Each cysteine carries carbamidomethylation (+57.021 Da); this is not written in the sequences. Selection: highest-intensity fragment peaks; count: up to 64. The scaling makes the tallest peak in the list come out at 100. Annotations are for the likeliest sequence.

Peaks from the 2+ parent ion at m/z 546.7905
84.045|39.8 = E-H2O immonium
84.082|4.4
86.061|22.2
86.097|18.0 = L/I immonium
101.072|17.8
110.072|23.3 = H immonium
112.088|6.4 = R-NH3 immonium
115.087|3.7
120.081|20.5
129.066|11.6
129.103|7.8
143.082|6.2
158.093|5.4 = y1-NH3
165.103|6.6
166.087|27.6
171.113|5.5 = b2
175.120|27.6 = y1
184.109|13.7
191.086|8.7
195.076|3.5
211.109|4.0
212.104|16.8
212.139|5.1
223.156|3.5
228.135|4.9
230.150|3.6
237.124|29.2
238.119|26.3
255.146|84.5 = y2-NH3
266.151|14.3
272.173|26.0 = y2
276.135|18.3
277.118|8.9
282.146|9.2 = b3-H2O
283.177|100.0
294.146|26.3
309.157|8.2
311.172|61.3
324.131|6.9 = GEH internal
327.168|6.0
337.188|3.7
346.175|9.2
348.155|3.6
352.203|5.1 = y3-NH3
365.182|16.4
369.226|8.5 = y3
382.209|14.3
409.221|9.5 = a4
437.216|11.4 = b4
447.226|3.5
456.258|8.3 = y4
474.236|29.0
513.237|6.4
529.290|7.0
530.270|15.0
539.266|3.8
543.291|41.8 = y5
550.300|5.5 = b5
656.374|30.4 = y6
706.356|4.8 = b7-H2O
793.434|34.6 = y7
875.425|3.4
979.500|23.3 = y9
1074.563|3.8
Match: IGEHLSSPPR [90%]
PTMs: none
Theoretical neutral mass: 1091.5724 Da
Precursor error: -5.4 ppm
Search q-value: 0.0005
Source protein: Roadblock/LC7 domain protein (SRIMR7_26635, A0ABY3Z5Z1)
Residues: 120-129

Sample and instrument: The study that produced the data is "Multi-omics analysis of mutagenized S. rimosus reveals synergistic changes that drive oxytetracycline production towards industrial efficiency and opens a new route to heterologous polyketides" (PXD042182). Origin (species): Streptomyces rimosus subsp. rimosus. Sample conditions: material: cells. Cleaved with trypsin. Tandem mass spectra were obtained on Q Exactive HF. Peaks come from MaxQuant's processed lists, in which most multiply charged fragments are given as 1+.